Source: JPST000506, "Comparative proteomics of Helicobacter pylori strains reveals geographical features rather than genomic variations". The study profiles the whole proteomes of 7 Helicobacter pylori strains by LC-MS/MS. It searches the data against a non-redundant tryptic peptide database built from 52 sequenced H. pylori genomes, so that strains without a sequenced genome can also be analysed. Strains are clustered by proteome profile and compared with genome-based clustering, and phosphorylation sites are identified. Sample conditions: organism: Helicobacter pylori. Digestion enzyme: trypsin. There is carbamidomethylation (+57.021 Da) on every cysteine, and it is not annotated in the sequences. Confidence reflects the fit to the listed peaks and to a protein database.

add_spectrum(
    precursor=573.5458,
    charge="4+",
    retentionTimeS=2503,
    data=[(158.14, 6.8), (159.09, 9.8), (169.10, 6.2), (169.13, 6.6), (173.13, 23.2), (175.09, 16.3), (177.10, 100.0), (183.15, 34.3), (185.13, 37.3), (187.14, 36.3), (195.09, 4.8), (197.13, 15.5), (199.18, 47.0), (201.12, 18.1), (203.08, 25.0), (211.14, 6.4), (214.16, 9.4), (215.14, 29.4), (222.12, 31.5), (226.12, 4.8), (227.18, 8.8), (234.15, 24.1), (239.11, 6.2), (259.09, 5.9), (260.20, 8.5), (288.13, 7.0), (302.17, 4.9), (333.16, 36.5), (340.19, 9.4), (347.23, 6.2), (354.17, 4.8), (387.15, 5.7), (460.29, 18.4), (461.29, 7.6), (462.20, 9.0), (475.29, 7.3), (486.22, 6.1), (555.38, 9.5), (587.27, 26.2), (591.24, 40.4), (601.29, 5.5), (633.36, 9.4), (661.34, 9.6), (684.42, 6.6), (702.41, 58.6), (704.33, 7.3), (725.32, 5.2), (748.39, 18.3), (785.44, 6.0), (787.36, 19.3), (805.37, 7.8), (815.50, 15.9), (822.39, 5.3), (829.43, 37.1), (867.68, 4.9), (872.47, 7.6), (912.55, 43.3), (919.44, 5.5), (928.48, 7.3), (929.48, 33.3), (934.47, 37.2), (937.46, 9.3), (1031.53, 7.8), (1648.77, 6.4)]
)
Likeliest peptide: AILITHGHYDHVWDSAQLSK
Certainty: high, 90%
Competing matches: -
Mass error: +2.0 ppm; Explained intensity: 14%; Bonds covered: 7 of 19; Neutral mass: 2290.154 Da
Fragment annotation: W immonium at 159.09 | b2 at 185.13 | y2 at 234.15 | y3 at 347.23 | y4 at 475.29 | y6 at 633.36 | y7 at 748.39 | y8 at 934.47